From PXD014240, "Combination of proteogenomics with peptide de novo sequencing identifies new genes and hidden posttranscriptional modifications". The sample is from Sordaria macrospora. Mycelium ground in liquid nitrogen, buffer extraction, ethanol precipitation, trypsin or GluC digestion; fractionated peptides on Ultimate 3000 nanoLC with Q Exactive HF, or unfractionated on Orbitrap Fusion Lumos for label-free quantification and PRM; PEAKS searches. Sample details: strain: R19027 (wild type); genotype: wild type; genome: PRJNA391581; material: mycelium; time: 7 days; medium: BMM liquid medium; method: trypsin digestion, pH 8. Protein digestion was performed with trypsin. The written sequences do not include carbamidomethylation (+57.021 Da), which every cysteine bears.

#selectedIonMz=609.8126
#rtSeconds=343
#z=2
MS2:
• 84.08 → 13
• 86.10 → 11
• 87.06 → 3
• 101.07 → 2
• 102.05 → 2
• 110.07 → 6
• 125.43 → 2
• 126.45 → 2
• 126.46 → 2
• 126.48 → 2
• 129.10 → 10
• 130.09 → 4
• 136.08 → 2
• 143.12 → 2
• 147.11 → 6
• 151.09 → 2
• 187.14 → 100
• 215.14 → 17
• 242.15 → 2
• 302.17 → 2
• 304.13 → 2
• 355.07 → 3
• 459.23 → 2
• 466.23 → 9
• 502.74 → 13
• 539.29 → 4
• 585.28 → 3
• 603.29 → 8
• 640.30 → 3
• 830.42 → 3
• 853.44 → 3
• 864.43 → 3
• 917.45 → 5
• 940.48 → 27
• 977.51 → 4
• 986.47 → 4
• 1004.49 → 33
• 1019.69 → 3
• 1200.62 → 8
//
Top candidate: TISSNLHTM(ox)AK
How sure: near certain, 99%
Modifications: oxidation on M9 | Formula: C50H87N15O18S | Calculated monoisotopic mass: 1217.6074 Da | Explained intensity: 84% | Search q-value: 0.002 | Protein: MHD domain-containing protein (SMACR_08954, A0A8S8ZF11) | Protein positions: 127-137 | Observed mass: 1217.611 Da | Peptide ends: one end was not made by the enzyme
Peak annotations: K-NH3 immonium (84.08); L/I immonium (86.10); N immonium (87.06); H immonium (110.07); y1-H2O (129.10); y1-NH3 (130.09); y1 (147.11); a2 (187.14); b2 (215.14); b3 (302.17); y8++ (459.23); y4 (466.23); y9++ (502.74); y5-H2O (585.28); y5 (603.29); y7 (830.42); y8 (917.45); y9-CH4SO (940.48); y9-H2O (986.47); y9 (1004.49)